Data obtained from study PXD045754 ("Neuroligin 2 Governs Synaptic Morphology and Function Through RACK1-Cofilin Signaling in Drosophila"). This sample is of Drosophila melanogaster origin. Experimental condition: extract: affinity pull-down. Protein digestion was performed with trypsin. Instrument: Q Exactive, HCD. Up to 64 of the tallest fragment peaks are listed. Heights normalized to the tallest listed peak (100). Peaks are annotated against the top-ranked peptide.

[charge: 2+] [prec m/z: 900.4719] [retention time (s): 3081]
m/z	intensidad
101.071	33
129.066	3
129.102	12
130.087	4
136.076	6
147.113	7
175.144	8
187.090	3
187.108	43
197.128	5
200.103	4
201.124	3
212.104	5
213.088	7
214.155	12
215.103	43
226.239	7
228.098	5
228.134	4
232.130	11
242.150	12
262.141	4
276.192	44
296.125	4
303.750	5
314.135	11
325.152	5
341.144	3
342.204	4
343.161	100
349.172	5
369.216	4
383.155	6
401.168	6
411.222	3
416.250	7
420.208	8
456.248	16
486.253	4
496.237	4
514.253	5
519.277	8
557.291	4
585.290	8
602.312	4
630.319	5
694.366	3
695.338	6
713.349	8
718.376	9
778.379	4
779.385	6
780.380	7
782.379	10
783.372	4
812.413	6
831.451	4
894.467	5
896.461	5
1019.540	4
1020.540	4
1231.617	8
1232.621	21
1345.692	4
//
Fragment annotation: 101.071 (Q immonium) | 129.102 (y1-H2O) | 130.087 (y1-NH3) | 147.113 (y1) | 187.108 (a2) | 200.103 (AQ internal) | 201.124 (SL internal) | 213.088 (PD internal) | 214.155 (QI-CO internal) | 215.103 (b2) | 228.134 (VQ internal) | 242.150 (QI internal) | 262.141 (y2) | 296.125 (PDT-H2O internal) | 314.135 (PDT internal) | 325.152 (b3-H2O) | 343.161 (b3) | 349.172 (y3) | 401.168 (PDTS internal) | 420.208 (y4) | 456.248 (b4) | 514.253 (PDTSL internal) | 519.277 (y5) | 585.290 (PDTSLA internal) | 630.319 (y6-NH3) | 718.376 (y7) | 831.451 (y8) | 1019.540 (y10) | 1020.540 (y10 M+1) | 1231.617 (y12)
Match: DVQILPDTSLAQVASDK
Confidence in the match: 99%
Also possible: -
Modified residues: none; Calculated monoisotopic mass: 1798.9313 Da; Precursor error: -1.1 ppm; Bonds covered: 12 of 16; From protein: Protein dj-1beta (dj-1beta, Q9VA37); Protein positions: 48-64; Taxon: Drosophila melanogaster; Stretches of unproven order: D1-V2, P6-D7, T8-S9, A11-Q12